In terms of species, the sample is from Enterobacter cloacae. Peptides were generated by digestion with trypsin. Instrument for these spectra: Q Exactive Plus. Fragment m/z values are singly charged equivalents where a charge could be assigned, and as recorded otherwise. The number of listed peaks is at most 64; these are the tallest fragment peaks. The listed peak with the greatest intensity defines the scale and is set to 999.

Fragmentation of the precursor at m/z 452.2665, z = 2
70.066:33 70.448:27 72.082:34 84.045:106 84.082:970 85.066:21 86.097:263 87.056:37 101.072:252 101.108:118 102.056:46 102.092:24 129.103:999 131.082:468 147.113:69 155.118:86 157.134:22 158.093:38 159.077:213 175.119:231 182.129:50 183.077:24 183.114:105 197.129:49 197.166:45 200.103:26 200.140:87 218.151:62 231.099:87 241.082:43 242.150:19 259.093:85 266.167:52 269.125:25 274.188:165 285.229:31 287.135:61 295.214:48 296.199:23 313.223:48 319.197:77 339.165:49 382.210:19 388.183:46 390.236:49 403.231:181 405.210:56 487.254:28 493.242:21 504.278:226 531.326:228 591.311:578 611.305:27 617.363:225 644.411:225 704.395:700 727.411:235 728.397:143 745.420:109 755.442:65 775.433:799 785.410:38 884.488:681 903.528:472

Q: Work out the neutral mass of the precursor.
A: 902.518 Da, obtained as 2 × (m/z − 1.00728).

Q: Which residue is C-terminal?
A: R, arginine.

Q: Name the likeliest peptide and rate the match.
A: KAISVTER (prob. 0.99)

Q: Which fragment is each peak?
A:
175.119 y1
405.210 y3
504.278 y4
591.311 y5
704.395 y6
775.433 y7
200.140 b2
313.223 b3
158.093 y1-17
287.135 y2-17
388.183 y3-17
487.254 y4-17
182.129 b2-18
183.114 b2-17
295.214 b3-18
296.199 b3-17
101.108 a1
285.229 a3
903.528 p
72.082 imm(V)
84.045 imm(E-18)
84.082 imm(K-17)
86.097 imm(L/I)
102.056 imm(E)

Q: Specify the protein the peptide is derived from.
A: Glycine--tRNA ligase alpha subunit (glyQ, A0A144S3Z5), residues 262 to 269.

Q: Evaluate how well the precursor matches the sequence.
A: -0.1 ppm, based on a calculated m/z of 452.2665.